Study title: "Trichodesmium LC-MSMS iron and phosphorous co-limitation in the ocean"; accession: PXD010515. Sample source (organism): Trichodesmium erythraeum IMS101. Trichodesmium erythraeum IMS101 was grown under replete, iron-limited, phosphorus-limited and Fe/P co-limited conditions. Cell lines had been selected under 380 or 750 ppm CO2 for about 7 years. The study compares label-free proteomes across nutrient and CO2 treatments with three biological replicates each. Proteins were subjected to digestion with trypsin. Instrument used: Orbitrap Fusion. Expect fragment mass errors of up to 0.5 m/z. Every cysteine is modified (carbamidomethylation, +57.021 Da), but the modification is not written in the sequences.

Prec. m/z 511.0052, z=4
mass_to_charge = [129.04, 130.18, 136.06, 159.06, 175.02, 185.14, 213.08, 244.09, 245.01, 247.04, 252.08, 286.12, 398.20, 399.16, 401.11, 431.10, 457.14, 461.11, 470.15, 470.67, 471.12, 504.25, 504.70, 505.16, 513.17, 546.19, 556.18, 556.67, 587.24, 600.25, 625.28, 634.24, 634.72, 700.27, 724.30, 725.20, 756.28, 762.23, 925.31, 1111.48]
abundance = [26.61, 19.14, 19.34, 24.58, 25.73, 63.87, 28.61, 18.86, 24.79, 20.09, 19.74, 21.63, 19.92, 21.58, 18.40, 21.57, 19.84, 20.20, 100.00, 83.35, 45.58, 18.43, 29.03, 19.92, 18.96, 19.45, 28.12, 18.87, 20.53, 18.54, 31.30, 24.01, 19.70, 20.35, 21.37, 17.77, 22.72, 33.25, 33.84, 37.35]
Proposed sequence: VIM(ox)DAPMGVSVYHINHNK (moderate, 65%) or VIMDAPM(ox)GVSVYHINHNK (very low, 35%)
Positional isomers that this scan does not fully resolve.
Source protein: Pathogenesis-related transcriptional factor and ERF (Tery_4536, Q10W58); Residues: 53-70; Species: Trichodesmium erythraeum; Measured neutral mass: 2039.992 Da
What each peak is under the best match: 398.20 [y3], 625.28 [y5], 762.23 [y6], 925.31 [y7], 1111.48 [y9], 556.18 [y9++], 634.24 [y11++], 213.08 [b2], 546.19 [b5], 129.04 [y1-H2O], 244.09 [y2-NH3], 185.14 [a2], 756.28 [b7-H2O or b14-H2O++], 136.06 [Y immonium]